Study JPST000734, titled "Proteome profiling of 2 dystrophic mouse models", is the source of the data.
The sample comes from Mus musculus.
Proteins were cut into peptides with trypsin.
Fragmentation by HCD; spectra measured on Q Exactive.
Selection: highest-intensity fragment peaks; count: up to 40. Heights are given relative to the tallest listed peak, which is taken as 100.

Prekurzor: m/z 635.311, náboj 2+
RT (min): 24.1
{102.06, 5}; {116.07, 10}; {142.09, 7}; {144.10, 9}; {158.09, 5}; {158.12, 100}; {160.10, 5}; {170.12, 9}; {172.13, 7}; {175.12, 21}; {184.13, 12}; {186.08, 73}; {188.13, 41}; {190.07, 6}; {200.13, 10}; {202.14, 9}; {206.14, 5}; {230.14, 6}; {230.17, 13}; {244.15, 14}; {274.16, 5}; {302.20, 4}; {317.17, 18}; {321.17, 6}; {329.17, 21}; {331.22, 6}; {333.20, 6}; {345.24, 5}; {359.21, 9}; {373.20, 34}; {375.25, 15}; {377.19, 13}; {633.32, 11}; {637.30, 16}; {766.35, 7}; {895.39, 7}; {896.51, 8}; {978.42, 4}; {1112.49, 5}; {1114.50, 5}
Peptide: [TMT6plex]-EYDEETVR
Reliability: confident
Mods: a TMT 6/10/11-plex tag on the N-terminus
Formula: C51[13C]4H85N12[15N]O21
Calculated mass: 1268.6088 Da
Explained intensity: 18%
Measured neutral mass: 1268.607 Da
Fragment annotation:
| m/z | ion |
|---|---|
| 102.06 | imm(E) |
| 158.09 | y(1)-NH3 |
| 175.12 | y(1) |
| 230.17 | whole tag |
| 331.22 | a(1) |
| 359.21 | b(1) |
| 633.32 | y(5) |
| 637.30 | b(3) |
| 766.35 | b(4) |
| 895.39 | b(5) |
| 978.42 | b(6)-H2O |